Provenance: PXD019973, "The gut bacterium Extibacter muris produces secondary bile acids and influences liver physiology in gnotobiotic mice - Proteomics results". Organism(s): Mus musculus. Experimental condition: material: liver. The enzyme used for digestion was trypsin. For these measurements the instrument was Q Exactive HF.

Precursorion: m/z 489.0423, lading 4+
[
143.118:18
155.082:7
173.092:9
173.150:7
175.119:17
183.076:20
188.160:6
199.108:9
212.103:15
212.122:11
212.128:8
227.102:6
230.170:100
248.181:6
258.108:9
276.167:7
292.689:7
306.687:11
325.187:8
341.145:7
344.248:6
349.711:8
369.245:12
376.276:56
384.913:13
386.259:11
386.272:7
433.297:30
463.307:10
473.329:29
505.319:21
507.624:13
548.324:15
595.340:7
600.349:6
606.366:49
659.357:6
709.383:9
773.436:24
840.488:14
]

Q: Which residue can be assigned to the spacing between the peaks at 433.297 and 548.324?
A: Gap of 115.027 observed, consistent with residue mass 115.027 for aspartate (D).

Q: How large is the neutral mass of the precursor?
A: A neutral mass of 1952.140 Da follows from (m/z − 1.00728) × 4.

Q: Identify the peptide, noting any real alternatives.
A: [TMT6plex]-RPENPK[TMT6plex]PQDGK[TMT6plex]
How sure: 99%
Competing matches: none in contention

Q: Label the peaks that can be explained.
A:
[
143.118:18 [?]
155.082:7 [?]
173.092:9 [?]
173.150:7 [?]
175.119:17 [?]
183.076:20 [?]
188.160:6 [?]
199.108:9 [?]
212.103:15 [?]
212.122:11 [?]
212.128:8 [?]
227.102:6 [?]
230.170:100 [whole tag]
248.181:6 [?]
258.108:9 [?]
276.167:7 [?]
292.689:7 [?]
306.687:11 [b3²⁺]
325.187:8 [?]
341.145:7 [int PEN]
344.248:6 [?]
349.711:8 [?]
369.245:12 [?]
376.276:56 [y1]
384.913:13 [?]
386.259:11 [?]
386.272:7 [b1]
433.297:30 [y2]
463.307:10 [?]
473.329:29 [?]
505.319:21 [?]
507.624:13 [b9³⁺]
548.324:15 [y3]
595.340:7 [b3-NH3]
600.349:6 [?]
606.366:49 [?]
659.357:6 [y4-NH3]
709.383:9 [b4-NH3]
773.436:24 [y5]
840.488:14 [?]
]

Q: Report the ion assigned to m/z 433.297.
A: What appears at m/z 433.297 is y2, namely the last 2 residues (GK), charge 1+.

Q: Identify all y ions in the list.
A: y1, y2, y3 and y5.

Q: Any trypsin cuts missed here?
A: No missed sites.

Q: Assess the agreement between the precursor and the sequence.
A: The deviation from the calculated m/z of 489.0426 is -0.6 ppm.